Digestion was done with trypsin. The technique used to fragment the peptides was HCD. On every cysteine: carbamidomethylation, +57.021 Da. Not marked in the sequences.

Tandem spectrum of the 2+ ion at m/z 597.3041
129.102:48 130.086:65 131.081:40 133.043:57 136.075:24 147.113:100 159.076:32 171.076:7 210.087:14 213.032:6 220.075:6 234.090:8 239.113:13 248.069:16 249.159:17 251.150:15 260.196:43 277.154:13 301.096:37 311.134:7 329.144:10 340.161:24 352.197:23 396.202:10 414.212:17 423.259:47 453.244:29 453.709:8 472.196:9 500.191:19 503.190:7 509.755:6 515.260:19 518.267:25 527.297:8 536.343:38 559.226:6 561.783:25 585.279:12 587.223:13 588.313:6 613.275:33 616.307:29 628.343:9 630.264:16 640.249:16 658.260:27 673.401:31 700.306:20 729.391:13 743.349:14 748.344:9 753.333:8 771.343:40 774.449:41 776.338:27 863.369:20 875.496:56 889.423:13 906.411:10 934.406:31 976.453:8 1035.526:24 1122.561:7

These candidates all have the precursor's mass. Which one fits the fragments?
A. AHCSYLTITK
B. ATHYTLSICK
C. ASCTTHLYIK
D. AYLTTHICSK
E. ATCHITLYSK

C, i.e. ASCTTHLYIK.

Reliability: 99%
Explained peaks: [(129.102, "y1-H2O+"), (130.086, "y1-NH3+"), (131.081, "a2+"), (133.043, "immonium C(cam)"), (136.075, "immonium Y"), (147.113, "y1+"), (159.076, "b2+"), (220.075, "internal-SC-CO"), (239.113, "internal-TH"), (248.069, "internal-SC"), (249.159, "internal-LY-CO"), (251.150, "internal-HL"), (260.196, "y2+"), (277.154, "internal-LY"), (301.096, "b3-H2O+"), (340.161, "internal-TTH"), (352.197, "internal-THL"), (414.212, "internal-HLY"), (423.259, "y3+"), (453.244, "internal-TTHL"), (500.191, "internal-CTTH"), (503.190, "b5-H2O+"), (509.755, "y8-NH3++"), (515.260, "internal-THLY"), (518.267, "y8++"), (527.297, "internal-HLYI"), (536.343, "y4+"), (561.783, "y9++"), (630.264, "a6+"), (640.249, "b6-H2O+"), (658.260, "b6+"), (673.401, "y5+"), (743.349, "a7+"), (753.333, "b7-H2O+"), (771.343, "b7+"), (774.449, "y6+"), (875.496, "y7+"), (906.411, "a8+"), (934.406, "b8+"), (1035.526, "y8+"), (1122.561, "y9+")]